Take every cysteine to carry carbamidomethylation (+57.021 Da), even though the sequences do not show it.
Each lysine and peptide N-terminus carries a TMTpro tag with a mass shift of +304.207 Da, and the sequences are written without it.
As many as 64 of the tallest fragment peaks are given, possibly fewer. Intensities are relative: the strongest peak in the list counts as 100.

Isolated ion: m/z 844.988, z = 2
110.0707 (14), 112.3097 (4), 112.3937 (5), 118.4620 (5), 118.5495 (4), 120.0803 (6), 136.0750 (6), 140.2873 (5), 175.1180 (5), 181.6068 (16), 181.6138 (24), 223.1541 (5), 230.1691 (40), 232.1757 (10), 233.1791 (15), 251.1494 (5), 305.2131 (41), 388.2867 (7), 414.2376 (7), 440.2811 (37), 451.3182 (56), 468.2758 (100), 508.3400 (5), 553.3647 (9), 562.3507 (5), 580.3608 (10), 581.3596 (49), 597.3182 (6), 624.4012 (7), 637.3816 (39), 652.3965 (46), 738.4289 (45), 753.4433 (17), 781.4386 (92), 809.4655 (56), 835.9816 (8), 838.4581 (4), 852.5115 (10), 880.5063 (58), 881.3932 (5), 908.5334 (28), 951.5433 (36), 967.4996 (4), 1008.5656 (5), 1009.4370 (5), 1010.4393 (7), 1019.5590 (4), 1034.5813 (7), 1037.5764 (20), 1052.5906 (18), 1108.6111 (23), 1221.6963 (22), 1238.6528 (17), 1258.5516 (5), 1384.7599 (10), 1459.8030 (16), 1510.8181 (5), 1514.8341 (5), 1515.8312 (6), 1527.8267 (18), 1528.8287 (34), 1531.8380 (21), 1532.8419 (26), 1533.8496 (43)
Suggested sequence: YLAEVATGEK
Estimated confidence: confident
Elemental formula: C64[13C]14H127N13[15N]4O23
Theoretical neutral mass: 1687.9642 Da
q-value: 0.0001
From protein: 14-3-3 protein gamma (YWHAG, P61981)
Organism: Homo sapiens
Neutral mass: 1687.961 Da
Residues whose order the peaks leave open: none
Labelled peaks: 451.3182 is y1, 580.3608 is y2, 637.3816 is y3, 738.4289 is y4, 809.4655 is y5, 908.5334 is y6, 1037.5764 is y7, 1108.6111 is y8, 1221.6963 is y9, 468.2758 is b1, 581.3596 is b2, 652.3965 is b3, 781.4386 is b4, 880.5063 is b5, 951.5433 is b6, 1052.5906 is b7, 1238.6528 is b9, 562.3507 is y2-H2O, 1019.5590 is y7-H2O, 1034.5813 is b7-H2O, 440.2811 is a1, 553.3647 is a2, 624.4012 is a3, 753.4433 is a4, 852.5115 is a5, 835.9816 is p-H2O++, 136.0750 is immonium Y, 305.2131 is intact tag

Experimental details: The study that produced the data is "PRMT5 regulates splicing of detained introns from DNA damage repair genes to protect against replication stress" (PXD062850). organism=Homo sapiens. Digested with trypsin. Run on Orbitrap Eclipse, fragmented with HCD.